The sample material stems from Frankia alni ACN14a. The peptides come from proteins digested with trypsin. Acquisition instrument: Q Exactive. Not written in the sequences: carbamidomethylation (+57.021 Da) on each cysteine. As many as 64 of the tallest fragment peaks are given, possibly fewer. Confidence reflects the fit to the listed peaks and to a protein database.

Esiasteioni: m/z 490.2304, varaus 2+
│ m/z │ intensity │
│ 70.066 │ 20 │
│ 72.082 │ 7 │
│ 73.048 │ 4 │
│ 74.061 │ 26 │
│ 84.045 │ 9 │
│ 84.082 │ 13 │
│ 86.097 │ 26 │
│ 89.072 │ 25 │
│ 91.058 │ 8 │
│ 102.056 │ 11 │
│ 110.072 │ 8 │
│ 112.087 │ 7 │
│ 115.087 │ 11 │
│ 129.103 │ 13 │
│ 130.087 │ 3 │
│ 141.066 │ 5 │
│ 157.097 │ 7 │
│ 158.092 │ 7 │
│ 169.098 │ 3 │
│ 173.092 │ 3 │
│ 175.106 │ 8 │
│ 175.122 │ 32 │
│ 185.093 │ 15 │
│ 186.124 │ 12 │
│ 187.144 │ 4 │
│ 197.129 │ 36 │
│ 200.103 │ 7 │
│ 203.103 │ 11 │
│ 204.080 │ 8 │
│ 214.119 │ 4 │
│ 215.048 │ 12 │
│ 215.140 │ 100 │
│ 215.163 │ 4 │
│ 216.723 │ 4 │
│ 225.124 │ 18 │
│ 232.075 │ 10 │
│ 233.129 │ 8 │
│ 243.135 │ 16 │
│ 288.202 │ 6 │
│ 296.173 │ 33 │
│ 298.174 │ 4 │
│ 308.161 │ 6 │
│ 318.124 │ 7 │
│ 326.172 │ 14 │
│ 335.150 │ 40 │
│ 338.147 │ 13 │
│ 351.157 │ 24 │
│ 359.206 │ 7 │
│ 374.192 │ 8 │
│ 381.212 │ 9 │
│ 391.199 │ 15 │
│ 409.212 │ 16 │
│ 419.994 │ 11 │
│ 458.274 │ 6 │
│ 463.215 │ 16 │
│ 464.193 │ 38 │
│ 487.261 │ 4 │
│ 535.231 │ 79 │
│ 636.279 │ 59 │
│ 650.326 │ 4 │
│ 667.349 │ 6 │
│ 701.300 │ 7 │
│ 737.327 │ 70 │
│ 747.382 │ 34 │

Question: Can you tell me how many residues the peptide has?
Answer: A total of 8 residues.

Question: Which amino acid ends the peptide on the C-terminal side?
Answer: R (arginine).

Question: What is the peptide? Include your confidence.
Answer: {"ELTTAECR": "99%"}

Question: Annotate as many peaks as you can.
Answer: 74.061 -> immonium T, 84.045 -> immonium E-H2O, 86.097 -> immonium L/I, 102.056 -> a1, 112.087 -> immonium R-NH3, 158.092 -> y1-NH3, 173.092 -> internal TA, 175.122 -> y1, 185.093 -> internal TT-H2O, 203.103 -> internal TT, 215.140 -> a2, 225.124 -> b2-H2O, 243.135 -> b2, 318.124 -> y2-NH3, 326.172 -> b3-H2O, 335.150 -> y2, 464.193 -> y3, 535.231 -> y4, 636.279 -> y5, 737.327 -> y6

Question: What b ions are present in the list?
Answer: b2.

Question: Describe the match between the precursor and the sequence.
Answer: Theoretical m/z = 490.2293, thus error = +2.2 ppm.

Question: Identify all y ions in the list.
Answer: y1, y2, y3, y4, y5 and y6.

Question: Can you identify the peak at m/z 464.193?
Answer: The identity of the m/z 464.193 peak is y3: the last 3 residues (ECR), charge 1+.